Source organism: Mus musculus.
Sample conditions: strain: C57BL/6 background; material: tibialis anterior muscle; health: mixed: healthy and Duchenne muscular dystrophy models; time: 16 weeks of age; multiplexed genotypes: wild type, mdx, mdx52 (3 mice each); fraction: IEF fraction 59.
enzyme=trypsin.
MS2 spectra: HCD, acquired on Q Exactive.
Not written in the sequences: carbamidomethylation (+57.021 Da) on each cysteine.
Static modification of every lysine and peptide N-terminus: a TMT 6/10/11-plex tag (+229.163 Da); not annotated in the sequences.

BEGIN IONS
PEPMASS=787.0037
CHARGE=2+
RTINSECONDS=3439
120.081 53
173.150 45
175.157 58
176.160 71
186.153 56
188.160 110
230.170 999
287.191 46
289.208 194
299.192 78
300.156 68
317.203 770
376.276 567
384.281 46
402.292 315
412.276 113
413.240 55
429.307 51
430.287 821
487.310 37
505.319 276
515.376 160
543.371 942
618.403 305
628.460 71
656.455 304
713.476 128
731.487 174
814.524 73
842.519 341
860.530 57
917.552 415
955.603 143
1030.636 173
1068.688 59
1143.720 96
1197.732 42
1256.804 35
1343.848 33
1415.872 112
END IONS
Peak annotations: {"376.276": "y1 +K", "505.319": "y2 +E", "618.403": "y3 +L", "731.487": "y4 +I", "860.530": "y5 +E", "917.552": "y6 +G", "1030.636": "y7 +I", "1143.720": "y8 +L", "1256.804": "y9 +I", "317.203": "b1 +S", "430.287": "b2 +I", "543.371": "b3 +L", "656.455": "b4 +I", "713.476": "b5 +G", "842.519": "b6 +E", "955.603": "b7 +I", "1068.688": "b8 +L", "1197.732": "b9 +E", "487.310": "y2-18", "412.276": "b2-18", "289.208": "a1", "402.292": "a2", "515.376": "a3", "628.460": "a4", "814.524": "a6", "300.156": "internal IGE", "413.240": "internal LIGE", "230.170": "intact tag"}
Leading candidate: SILIGEILEK (99%)
Modified residues: only the fixed ones
Chemical formula: C67[13C]8H131N13[15N]2O20
Monoisotopic mass: 1571.9904 Da
Explained intensity: 91%
Cleavages seen: 9 of 9
Protein match: mRNA cap guanine-N(7) methyltransferase (Rnmt, Q9D0L8)
Species: Mus musculus
Precursor neutral mass: 1571.993 Da
Order not fixed by the main ion series: none